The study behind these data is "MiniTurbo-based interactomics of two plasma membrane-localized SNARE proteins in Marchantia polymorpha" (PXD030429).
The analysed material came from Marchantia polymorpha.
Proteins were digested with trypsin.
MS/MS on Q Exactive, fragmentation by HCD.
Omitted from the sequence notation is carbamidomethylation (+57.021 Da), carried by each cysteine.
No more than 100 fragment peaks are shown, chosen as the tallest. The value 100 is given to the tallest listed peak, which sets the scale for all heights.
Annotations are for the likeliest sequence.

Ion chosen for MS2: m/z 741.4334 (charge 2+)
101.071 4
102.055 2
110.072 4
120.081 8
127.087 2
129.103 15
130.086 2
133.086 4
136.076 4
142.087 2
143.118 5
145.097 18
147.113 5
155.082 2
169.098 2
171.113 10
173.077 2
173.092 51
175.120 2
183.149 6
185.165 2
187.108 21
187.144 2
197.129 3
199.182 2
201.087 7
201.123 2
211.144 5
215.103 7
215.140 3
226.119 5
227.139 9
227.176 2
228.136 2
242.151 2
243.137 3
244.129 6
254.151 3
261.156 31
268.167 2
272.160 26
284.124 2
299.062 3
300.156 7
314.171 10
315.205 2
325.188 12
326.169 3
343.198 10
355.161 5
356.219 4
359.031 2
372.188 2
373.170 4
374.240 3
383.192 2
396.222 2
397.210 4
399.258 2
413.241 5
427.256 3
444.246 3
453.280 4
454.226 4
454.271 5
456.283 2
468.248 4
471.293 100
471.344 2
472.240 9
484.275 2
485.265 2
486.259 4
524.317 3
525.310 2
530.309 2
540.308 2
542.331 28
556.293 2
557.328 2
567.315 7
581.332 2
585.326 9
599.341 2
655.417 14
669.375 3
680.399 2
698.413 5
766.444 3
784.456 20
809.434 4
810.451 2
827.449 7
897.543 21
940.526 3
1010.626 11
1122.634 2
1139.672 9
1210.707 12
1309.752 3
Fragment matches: 147.11 y1, 261.16 y2, 374.24 y3, 471.29 y4, 542.33 y5, 655.42 y6, 784.46 y7, 897.54 y8, 1010.63 y9, 1139.67 y10, 1210.71 y11, 173.09 b2, 272.16 b3, 343.20 b4, 472.24 b5, 585.33 b6, 698.41 b7, 827.45 b8, 129.10 y1-H2O, 130.09 y1-NH3, 244.13 y2-NH3, 453.28 y4-H2O, 454.27 y4-NH3, 766.44 y7-H2O, 1122.63 y10-NH3, 155.08 b2-H2O, 254.15 b3-H2O, 325.19 b4-H2O, 454.23 b5-H2O, 567.32 b6-H2O, 680.40 b7-H2O, 809.43 b8-H2O, 145.10 a2, 315.21 a4, 444.25 a5, 557.33 a6, 143.12 internal AV-CO, 169.10 internal AP, 171.11 internal AV, 183.15 internal PI-CO, 199.18 internal LL-CO, 201.09 internal AE, 211.14 internal PI, 227.18 internal LL, 228.14 internal IN, 242.15 internal AVA, 300.16 internal VAE, 314.17 internal AEL, 356.22 internal ELL, 396.22 internal APIN, 413.24 internal VAEL, 427.26 internal AELL, 485.27 internal ELLE, 102.06 immonium E
Leading candidate: TAVAELLELAPINK
Match probability: 0.99
Modified residues: none
Elemental formula: C67H116N16O21
Explained intensity: 77%
Cleavages seen: 12 of 13
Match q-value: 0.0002
Neutral mass: 1480.852 Da
Residues whose order the peaks leave open: T1-A2